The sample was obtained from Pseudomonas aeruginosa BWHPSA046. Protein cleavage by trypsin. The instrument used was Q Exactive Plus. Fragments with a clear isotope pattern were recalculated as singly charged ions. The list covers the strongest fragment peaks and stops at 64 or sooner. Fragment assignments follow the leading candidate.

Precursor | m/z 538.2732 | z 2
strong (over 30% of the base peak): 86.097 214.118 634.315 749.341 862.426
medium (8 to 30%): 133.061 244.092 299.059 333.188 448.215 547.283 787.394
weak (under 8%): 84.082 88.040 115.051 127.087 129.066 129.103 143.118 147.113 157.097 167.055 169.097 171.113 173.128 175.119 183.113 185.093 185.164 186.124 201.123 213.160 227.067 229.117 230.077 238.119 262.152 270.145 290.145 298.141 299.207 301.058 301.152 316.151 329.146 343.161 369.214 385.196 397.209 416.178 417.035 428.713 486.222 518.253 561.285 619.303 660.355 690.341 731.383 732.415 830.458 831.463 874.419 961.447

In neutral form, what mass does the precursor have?
The expression (m/z − 1.00728) × 2 evaluates to 1074.532 Da.

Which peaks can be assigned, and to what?
y1 175.119 | y2 262.152 | y3 333.188 | y4 448.215 | y5 547.283 | y6 634.315 | y7 749.341 | y8 862.426 | b2 115.051 | b3 214.118 | a3 186.124 | internal-GV-CO 129.103 | internal-GV 157.097 | internal-VI-CO 185.164 | internal-ID-CO 201.123 | internal-VI 213.160 | internal-ID 229.117 | internal-IDS-H2O 298.141 | internal-IDS 316.151 | immonium L/I 86.097 | immonium D 88.040

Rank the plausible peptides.
GGVIDSVDASR, 99%

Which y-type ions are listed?
y1, y2, y3, y4, y5, y6, y7 and y8.

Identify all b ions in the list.
b2 and b3.

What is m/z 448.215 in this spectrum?
m/z 448.215: y4, the last 4 residues (DASR), charge 1+.

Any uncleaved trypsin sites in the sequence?
Missed sites: 0.